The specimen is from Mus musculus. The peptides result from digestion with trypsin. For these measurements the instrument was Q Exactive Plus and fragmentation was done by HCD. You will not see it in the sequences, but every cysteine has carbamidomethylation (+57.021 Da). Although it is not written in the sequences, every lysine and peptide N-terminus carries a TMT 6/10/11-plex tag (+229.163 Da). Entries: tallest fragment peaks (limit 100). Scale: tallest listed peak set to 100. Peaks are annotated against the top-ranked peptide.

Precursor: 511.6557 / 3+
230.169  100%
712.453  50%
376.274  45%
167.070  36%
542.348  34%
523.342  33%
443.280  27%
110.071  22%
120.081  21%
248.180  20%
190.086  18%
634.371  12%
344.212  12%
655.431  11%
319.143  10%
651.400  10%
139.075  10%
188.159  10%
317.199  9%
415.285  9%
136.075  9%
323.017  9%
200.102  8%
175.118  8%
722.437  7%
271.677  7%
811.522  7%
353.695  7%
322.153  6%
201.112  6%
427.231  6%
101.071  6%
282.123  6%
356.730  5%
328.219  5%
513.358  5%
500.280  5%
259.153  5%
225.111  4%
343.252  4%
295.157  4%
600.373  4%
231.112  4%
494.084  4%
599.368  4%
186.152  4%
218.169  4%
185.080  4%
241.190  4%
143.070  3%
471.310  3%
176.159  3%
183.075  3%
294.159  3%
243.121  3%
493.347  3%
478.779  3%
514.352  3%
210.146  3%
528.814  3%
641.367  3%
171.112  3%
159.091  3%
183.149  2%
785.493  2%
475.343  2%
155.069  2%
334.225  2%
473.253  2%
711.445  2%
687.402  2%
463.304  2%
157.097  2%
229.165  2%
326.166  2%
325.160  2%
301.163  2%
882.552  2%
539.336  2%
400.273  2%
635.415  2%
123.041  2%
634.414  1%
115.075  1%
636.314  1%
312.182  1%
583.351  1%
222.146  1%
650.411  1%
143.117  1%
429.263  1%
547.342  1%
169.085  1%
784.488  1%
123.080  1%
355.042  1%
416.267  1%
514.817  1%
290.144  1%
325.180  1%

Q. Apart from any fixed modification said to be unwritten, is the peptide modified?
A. No, nothing to report.

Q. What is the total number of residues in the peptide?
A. 10 residues long.

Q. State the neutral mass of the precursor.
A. Neutral mass: 1531.945 Da; formula: (m/z − 1.00728) × 3.

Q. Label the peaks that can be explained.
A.
- 376.274: y1 +K
- 523.342: y2 +F
- 651.400: y3 +Q
- 722.437: y4 +A
- 344.212: b1 +N
- 443.280: b2 +V
- 542.348: b3 +V
- 655.431: b4 +L
- 712.453: b5 +G
- 811.522: b6 +V
- 882.552: b7 +A
- 634.371: y3-NH3
- 415.285: a2
- 514.352: a3
- 101.071: imm(Q)
- 120.081: imm(F)
- 230.169: tag ion

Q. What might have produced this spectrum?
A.
* NVVLGVAQFK, 99%

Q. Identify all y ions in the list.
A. y1, y2, y3 and y4.